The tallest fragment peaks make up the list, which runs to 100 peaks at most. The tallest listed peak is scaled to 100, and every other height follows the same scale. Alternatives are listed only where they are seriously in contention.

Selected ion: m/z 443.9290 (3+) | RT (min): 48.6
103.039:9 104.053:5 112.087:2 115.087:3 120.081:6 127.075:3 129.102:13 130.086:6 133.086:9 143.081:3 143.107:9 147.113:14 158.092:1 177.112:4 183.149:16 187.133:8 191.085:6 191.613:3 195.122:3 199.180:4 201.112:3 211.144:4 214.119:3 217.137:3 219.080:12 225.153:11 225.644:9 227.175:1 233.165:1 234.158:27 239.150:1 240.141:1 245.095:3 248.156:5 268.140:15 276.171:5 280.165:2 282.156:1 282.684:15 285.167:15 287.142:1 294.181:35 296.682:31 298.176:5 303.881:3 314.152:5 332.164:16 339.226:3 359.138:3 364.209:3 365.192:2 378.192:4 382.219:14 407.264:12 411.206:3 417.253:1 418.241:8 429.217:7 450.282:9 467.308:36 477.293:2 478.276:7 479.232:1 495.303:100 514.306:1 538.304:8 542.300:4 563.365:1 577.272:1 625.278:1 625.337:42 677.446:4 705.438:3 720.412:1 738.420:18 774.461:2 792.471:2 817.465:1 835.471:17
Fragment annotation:
- 147.113: y1+
- 294.181: y2+
- 407.264: y3+
- 538.304: y4+
- 625.337: y5+
- 738.420: y6+
- 835.471: y7+
- 418.241: y7++
- 285.167: b2+
- 382.219: b3+
- 191.613: b3++
- 495.303: b4+
- 248.156: b4++
- 296.682: b5++
- 705.438: b6+
- 792.471: b7+
- 129.102: y1-H2O+
- 130.086: y1-NH3+
- 276.171: y2-H2O+
- 720.412: y6-H2O+
- 817.465: y7-H2O+
- 514.306: y9-H2O++
- 268.140: b2-NH3+
- 364.209: b3-H2O+
- 365.192: b3-NH3+
- 477.293: b4-H2O+
- 478.276: b4-NH3+
- 239.150: b4-H2O++
- 774.461: b7-H2O+
- 467.308: a4+
- 677.446: a6+
- 183.149: internal PI-CO
- 191.085: internal SM-CO
- 211.144: internal PI
- 219.080: internal SM
- 280.165: internal PLS-H2O
- 298.176: internal PLS
- 314.152: internal LSM-H2O
- 332.164: internal LSM
- 429.217: internal PLSM
- 479.232: internal SMIF
- 542.300: internal PLSMI
- 104.053: immonium M
- 112.087: immonium R-NH3
- 120.081: immonium F
Suggested sequence: QRPIPLSMIFK - almost certain, 99%
PTMs: none
Formula: C62H104N16O14S
Calculated monoisotopic mass: 1328.7639 Da
Matched intensity: 76%
Backbone bonds with an ion: 9 of 10
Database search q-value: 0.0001
Taxon: Homo sapiens
Residues the ladder does not order: Q1-R2

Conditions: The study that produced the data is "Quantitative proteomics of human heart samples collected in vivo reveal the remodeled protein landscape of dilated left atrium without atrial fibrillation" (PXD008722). The sample derives from Homo sapiens. The sample: material: right atrium biopsy; clinical group: mitral valve regurgitation; fraction: 7. Protease: trypsin. Instrument = Q Exactive; fragmentation = HCD.